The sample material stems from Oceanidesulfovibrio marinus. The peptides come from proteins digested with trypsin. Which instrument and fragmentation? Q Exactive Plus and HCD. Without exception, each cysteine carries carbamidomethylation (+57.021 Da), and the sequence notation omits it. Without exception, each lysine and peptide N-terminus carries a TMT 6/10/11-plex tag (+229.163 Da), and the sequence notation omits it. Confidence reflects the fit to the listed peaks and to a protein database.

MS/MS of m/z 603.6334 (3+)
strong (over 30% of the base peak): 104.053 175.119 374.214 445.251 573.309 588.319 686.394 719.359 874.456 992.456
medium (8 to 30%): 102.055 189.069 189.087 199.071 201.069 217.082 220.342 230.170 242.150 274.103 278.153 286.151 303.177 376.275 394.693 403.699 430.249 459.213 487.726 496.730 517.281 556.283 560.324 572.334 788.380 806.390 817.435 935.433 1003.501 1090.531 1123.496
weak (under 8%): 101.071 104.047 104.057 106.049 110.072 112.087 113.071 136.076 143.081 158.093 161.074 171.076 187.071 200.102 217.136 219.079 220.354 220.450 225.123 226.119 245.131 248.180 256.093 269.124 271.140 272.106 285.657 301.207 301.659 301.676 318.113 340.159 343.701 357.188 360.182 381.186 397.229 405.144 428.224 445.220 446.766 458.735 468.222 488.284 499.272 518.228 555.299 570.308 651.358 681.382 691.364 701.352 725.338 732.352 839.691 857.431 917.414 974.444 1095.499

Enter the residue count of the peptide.
Peptide length = 15 residues.

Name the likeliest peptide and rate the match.
AESAMSEGMLQAAQR
ID confidence: 99%

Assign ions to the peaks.
b4+: 588.319
y5+: 573.309
y4+: 445.251
imm. M: 104.053
y6+: 686.394
b8+: 992.456
b5+: 719.359
y8+: 874.456
y1+: 175.119
y3+: 374.214
imm. E: 102.055
internal SEG: 274.103
b3+: 517.281
b9+: 1123.496
b6-H2O+: 788.380
b6+: 806.390
y2+: 303.177
y5-NH3+: 556.283
internal ES: 217.082
internal LQ: 242.150
y7+: 817.435
internal ES-H2O: 199.071
a4+: 560.324
y10+: 1090.531
tag ion: 230.170
y9+: 1003.501
b7+: 935.433
y2-NH3+: 286.151
b2+: 430.249
internal ES-CO: 189.087
internal MS-H2O: 201.069
internal GM: 189.069
b4-H2O+: 570.308
internal QA: 200.102
a5+: 691.364
b3-H2O+: 499.272
internal ML-CO: 217.136
internal EG: 187.071
imm. Q: 101.071
y4-NH3+: 428.224
b1+: 301.207
internal GM-CO: 161.074
b8-H2O+: 974.444
internal MS: 219.079
a9+: 1095.499
y3-NH3+: 357.188
y1-NH3+: 158.093
y8-NH3+: 857.431
internal QAA: 271.140
internal ML: 245.131
y6++: 343.701
internal AA: 143.081
imm. R-NH3: 112.087
internal SEG-H2O: 256.093
b5-H2O+: 701.352
internal EGM: 318.113
b7-H2O+: 917.414
internal MSEG: 405.144

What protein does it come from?
Chemotaxis protein (DQK91_14325, A0A6P1ZI13), residues 310 to 324 (other genes whose proteins hold it: 1).

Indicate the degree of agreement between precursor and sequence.
The calculated m/z comes out at 603.6326, for an error of +1.3 ppm.

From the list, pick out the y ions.
y1, y2, y3, y4, y5, y6, y7, y8, y9 and y10.

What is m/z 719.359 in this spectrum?
At m/z 719.359: b5+, corresponding to the first 5 residues (AESAM), charge 1+.